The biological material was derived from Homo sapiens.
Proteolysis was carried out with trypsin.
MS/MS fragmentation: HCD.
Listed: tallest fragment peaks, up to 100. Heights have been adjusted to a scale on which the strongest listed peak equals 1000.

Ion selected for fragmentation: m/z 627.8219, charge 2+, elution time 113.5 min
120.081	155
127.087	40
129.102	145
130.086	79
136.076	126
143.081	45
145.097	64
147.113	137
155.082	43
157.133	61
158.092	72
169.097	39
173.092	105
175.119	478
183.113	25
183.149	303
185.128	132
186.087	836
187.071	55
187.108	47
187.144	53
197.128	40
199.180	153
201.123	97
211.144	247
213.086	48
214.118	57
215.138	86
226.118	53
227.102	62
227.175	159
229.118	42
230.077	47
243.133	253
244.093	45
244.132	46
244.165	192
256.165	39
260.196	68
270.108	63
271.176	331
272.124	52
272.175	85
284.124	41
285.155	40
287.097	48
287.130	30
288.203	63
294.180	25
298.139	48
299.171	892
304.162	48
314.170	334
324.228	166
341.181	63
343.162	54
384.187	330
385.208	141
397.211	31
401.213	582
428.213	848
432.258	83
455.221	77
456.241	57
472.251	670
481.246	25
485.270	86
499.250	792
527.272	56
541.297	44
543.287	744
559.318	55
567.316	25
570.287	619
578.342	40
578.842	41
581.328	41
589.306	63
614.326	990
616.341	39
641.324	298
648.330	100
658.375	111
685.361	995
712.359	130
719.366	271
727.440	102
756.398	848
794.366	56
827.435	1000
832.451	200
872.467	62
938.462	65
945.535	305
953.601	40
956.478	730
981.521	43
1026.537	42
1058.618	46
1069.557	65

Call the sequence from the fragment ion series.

The neutral mass of the precursor (m/z 627.8219, 2+) is 1253.629 Da.

y ions in order from the C-terminus, measured from water plus a proton (19.018):
y1 175.119: +156.101 = R
y2 304.162: +129.043 = E
y3 401.213: +97.051 = P
y4 472.251: +71.038 = A
y5 543.287: +71.036 = A
y6 614.326: +71.039 = A
y7 685.361: +71.035 = A
y8 756.398: +71.037 = A
y9 827.435: +71.037 = A
y10 956.478: +129.043 = E
y11 1069.557: +113.079 = L/I
Subtract the last y ion from the whole peptide (MH+): 185.08 = possibly A + N, or G + Q

The b series goes from the N-terminus, and its starting value is a proton (1.007):
b2 186.087: +185.080 = possibly A + N, or G + Q
b3 299.171: +113.084 = L/I
b4 428.213: +129.042 = E
b5 499.250: +71.037 = A
b6 570.287: +71.037 = A
b7 641.324: +71.037 = A
b8 712.359: +71.035 = A

Combined: [185.080]LEAAAAAAPER. These steps give only the mass of each gap. Leu and Ile weigh the same, so both are written L.

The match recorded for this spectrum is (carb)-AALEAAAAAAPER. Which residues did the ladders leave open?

185.080 Da is (carb)-AA, whose residues add up to 185.080.
The whole peptide comes to 1253.636 Da, against 1253.629 measured.

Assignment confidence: very high, 99%
Fragment annotation:
y1 +R	175.12
y2 +E	304.16
y3 +P	401.21
y4 +A	472.25
y5 +A	543.29
y6 +A	614.33
y7 +A	685.36
y8 +A	756.40
y9 +A	827.44
y10 +E	956.48
y11 +L	1069.56
b2 +(carb)-AA	186.09
b3 +L	299.17
b4 +E	428.21
b5 +A	499.25
b6 +A	570.29
b7 +A	641.32
b8 +A	712.36
y3-NH3	384.19
y4-NH3	455.22
y10-H2O	938.46
a2	158.09
a3	271.18
int AA	143.08
int AL-CO	157.13
int AP	169.10
int AL	185.13
int AAA	214.12
int LE-CO	215.14
int PE	227.10
int LE	243.13
int EAA	272.12
int AAAA	285.16
int APE	298.14
int ALE	314.17
int EAAA	343.16
int ALEA	385.21